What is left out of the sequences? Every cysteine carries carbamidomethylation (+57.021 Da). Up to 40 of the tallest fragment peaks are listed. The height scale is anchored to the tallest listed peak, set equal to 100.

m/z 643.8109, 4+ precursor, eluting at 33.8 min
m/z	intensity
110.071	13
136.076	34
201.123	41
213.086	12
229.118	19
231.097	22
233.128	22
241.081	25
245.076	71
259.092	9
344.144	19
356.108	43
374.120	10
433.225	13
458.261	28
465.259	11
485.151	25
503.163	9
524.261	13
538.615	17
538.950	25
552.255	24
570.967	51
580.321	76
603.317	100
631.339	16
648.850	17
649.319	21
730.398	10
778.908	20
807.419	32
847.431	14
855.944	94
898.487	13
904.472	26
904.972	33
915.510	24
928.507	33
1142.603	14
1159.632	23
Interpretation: EEDEVYPPGPYHPFPNYIRPR
Reliability: 0.99
Alternative assignments: none
Bond coverage: 10 of 20
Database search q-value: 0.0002
Protein match: Neurosecretory protein VGF (VGF, O15240)
Residues: 533-553
Taxon: Homo sapiens
Identified fragments: y15+++ (603.317); y14++ (855.944); y9++ (580.321); internal ED (245.076); y14+++ (570.967); b3-H2O (356.108); internal EV-CO (201.123); Imm-Y (136.076); y15++ isotope (904.972); y13++ (807.419); y7++ (458.261); y15++ (904.472); b4-H2O (485.151); y13+++ isotope (538.950); b2-H2O (241.081); internal PGPYH (552.255); y7 (915.510); y9 (1159.632); a2 (231.097); y12++ (778.908); internal DEV (344.144); internal EV (229.118); y10++ (648.850); y13+++ (538.615); y14-NH3++ (847.431); y9-NH3 (1142.603); Imm-H (110.071); y7-NH3 (898.487); b3 (374.120); b4 (503.163); b2 (259.092)

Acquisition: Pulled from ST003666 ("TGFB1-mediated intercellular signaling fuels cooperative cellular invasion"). The biological material was derived from Homo sapiens. Recorded for this sample: material: conditioned medium; strain: leader subpopulation. Enzyme: trypsin. MS instrument: Thermo Orbitrap Fusion Lumos Tribrid | fragmentation: HCD.